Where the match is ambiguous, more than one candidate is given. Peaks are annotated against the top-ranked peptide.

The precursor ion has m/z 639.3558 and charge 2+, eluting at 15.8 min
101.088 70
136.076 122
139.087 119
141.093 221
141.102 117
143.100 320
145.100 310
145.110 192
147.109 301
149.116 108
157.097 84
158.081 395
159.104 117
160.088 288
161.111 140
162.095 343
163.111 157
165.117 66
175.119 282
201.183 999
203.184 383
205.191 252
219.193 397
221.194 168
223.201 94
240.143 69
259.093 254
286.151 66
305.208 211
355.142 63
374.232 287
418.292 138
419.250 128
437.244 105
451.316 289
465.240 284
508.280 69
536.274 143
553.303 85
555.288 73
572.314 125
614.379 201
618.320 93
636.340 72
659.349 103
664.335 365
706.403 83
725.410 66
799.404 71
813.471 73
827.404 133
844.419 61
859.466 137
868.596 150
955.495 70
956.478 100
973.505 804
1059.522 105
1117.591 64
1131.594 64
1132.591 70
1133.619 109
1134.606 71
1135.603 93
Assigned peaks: y1 at 175.12, y2-NH3 at 286.15, b1 at 419.25, y5-NH3 at 555.29, y5 at 572.31, y6 at 659.35, b4 at 706.40, y8 at 859.47
Match: [+304.2054]-NSLSPATQR (confidence 0.90)
Modifications: an iTRAQ 8-plex tag on the N-terminus
Theoretical neutral mass: 1276.7042 Da
Matched intensity: 9%
Bonds covered: 4 of 8
From protein: Leiomodin-1 (LMOD1, P29536)
Location: 552-560
Neutral mass: 1276.697 Da
Order not fixed by the main ion series: S2-L3, P5-Q8

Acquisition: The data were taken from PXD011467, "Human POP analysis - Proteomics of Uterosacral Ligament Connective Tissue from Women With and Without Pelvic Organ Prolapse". Species sampled: Homo sapiens. Sample conditions: material: uterosacral ligament connective tissue. The proteins were cleaved with trypsin. Data were collected on Q Exactive.